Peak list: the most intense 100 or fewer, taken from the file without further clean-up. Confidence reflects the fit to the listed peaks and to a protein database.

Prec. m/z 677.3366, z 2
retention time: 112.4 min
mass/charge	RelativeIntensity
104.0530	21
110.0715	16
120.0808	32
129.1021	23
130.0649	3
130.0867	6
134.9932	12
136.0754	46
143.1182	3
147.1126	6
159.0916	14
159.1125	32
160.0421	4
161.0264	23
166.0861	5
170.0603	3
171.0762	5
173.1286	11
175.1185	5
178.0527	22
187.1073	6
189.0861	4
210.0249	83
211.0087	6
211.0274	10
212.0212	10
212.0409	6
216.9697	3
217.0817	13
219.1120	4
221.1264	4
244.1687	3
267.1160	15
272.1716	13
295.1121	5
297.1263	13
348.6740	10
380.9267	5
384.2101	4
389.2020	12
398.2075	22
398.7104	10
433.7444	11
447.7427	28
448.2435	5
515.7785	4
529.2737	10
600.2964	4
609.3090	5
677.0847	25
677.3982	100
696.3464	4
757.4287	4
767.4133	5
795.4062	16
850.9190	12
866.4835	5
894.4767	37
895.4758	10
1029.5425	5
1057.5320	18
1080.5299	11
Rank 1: SRIHDSVVYMF
Conf.: confident
PTMs: none
Molecular formula: C61H92N16O17S
Intensity explained: 45%
Bond coverage: 6 of 10
Peaks accounted for: 104.0530 = imm(M), 110.0715 = imm(H), 120.0808 = imm(F), 136.0754 = imm(Y), 159.1125 = internal SV-CO, 166.0861 = y1, 187.1073 = internal SV, 267.1160 = internal YM-CO, 295.1121 = internal YM, 297.1263 = y2, 348.6740 = b6^2, 389.2020 = b7-H2O^2, 398.2075 = b7^2, 398.7104 = b7^2+i, 447.7427 = b8^2, 448.2435 = b8^2+i, 529.2737 = b9^2, 609.3090 = b5, 696.3464 = b6, 767.4133 = a7, 795.4062 = b7, 866.4835 = a8, 894.4767 = b8, 895.4758 = b8+i, 1029.5425 = a9, 1057.5320 = b9

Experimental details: Sample source (organism): Arabidopsis thaliana. The sample: strain: Col-0; material: flower buds. Protease: trypsin. Spectra were acquired on Q Exactive.